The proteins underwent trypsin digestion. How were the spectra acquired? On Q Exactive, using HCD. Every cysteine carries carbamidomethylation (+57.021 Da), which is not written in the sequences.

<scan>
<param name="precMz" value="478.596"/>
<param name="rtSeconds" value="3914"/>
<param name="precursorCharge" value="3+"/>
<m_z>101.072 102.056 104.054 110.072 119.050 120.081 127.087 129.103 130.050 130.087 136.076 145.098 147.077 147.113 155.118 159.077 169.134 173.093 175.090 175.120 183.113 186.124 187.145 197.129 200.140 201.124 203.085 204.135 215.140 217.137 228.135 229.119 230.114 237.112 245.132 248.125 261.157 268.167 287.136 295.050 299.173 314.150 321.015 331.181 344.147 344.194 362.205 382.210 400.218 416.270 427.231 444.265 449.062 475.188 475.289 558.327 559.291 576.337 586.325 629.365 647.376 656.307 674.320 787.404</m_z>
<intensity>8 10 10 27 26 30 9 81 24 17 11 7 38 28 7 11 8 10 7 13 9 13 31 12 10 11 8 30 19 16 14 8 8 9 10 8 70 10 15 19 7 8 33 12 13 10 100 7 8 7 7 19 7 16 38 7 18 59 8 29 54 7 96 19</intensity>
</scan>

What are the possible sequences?
KAMLDDIATLTGGK
ID confidence: 99%

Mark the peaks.
y4 = 362.205 | b6 = 674.320 | y1-H2O = 129.103 | y3 = 261.157 | y6 = 576.337 | y7 = 647.376 | y5 = 475.289 | int. TL-CO = 187.145 | y2 = 204.135 | y7-H2O = 629.365 | y1 = 147.113 | b7 = 787.404 | b4 = 444.265 | int. TL = 215.140 | b5 = 559.291 | y1-NH3 = 130.087 | int. MLDD = 475.188 | int. ML-CO = 217.137 | int. LDD = 344.147 | y2-H2O = 186.124 | b3 = 331.181 | int. TL-H2O = 197.129 | int. TG = 159.077 | int. LD-CO = 201.124 | imm M = 104.054 | y4-NH3 2+ = 173.093 | b2 = 200.140 | y4-H2O = 344.194 | int. ML = 245.132 | b2-NH3 = 183.113 | int. AM = 203.085 | int. LD = 229.119 | int. AM-CO = 175.090 | b6-H2O = 656.307 | y6-H2O = 558.327 | a4 = 416.270

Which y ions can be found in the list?
y1, y2, y3, y4, y5, y6 and y7.

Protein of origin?
Chaperonin GroEL (groEL_3, A0A2C9CFG1, Kuenenia stuttgartiensis), residues 285 to 298 (shared; other genes: 1).

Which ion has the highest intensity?
The signal at m/z 362.205 corresponds to y4, namely the last 4 residues (TGGK), charge 1+.

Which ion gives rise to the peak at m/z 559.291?
m/z 559.291 = b5; the first 5 residues (KAMLD), charge 1+.